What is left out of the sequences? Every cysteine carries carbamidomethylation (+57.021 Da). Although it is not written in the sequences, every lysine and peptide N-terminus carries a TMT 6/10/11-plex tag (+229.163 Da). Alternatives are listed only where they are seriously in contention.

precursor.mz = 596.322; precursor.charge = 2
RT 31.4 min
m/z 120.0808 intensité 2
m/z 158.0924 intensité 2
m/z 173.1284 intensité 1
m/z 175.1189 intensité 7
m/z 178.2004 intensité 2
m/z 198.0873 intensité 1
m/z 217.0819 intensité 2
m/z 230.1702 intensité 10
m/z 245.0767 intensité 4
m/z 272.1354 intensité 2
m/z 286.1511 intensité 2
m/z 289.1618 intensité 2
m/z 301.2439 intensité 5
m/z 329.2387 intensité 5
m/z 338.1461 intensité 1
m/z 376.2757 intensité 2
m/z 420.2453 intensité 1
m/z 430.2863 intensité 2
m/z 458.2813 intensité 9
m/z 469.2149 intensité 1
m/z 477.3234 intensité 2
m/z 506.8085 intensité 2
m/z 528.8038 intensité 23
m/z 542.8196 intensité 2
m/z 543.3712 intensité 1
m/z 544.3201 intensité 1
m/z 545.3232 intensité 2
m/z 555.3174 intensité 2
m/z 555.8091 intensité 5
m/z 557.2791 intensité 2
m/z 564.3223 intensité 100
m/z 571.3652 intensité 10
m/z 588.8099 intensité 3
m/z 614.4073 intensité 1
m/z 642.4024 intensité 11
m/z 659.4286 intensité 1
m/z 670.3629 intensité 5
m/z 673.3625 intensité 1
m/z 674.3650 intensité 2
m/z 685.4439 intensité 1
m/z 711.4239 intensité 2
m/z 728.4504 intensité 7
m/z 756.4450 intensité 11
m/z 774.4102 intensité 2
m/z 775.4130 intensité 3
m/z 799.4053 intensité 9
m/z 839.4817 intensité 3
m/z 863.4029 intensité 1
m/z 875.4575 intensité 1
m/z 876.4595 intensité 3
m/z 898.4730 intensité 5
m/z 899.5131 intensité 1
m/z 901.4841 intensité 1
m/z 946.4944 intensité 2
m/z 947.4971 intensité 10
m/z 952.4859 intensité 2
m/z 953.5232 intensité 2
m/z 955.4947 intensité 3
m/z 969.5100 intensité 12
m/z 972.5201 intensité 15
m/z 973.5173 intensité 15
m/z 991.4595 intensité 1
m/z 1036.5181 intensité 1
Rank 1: VELANM(ox)NR
Confidence: 99%
Not ruled out: none close
Share of listed intensity explained: 59%
Protein: Ubiquitin-like modifier-activating enzyme 5 (Uba5, Q8VE47)
Protein's organism: Mus musculus
Neutral mass: 1190.629 Da
Residues whose order the peaks leave open: none
Peaks accounted for: y1-NH3 = 158.0924; y1 = 175.1189; whole tag = 230.1702; y2-NH3 = 272.1354; y2 = 289.1618; a1 = 301.2439; b1 = 329.2387; a2 = 430.2863; b2 = 458.2813; a3 = 543.3712; y5-CH4SO = 557.2791; p-CH4SO^2+ = 564.3223; b3 = 571.3652; a4 = 614.4073; b4 = 642.4024; y6-CH4SO = 670.3629; a5 = 728.4504; b5 = 756.4450; y7-CH4SO = 799.4053; b6-CH4SO = 839.4817; y7 = 863.4029; b7-CH4SO = 953.5232

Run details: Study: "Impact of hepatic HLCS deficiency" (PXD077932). Material from Mus musculus was analysed. The sample: run type: fraction series; material: liver; genotype: Hlcs floxed; time: 24 h fasted; tmt mix: eGFP-injected control and iCre-injected Hlcs liver knockout; fraction: 17. Digestion enzyme: trypsin. Instrument used: Orbitrap Fusion Lumos. Fragmentation used: HCD.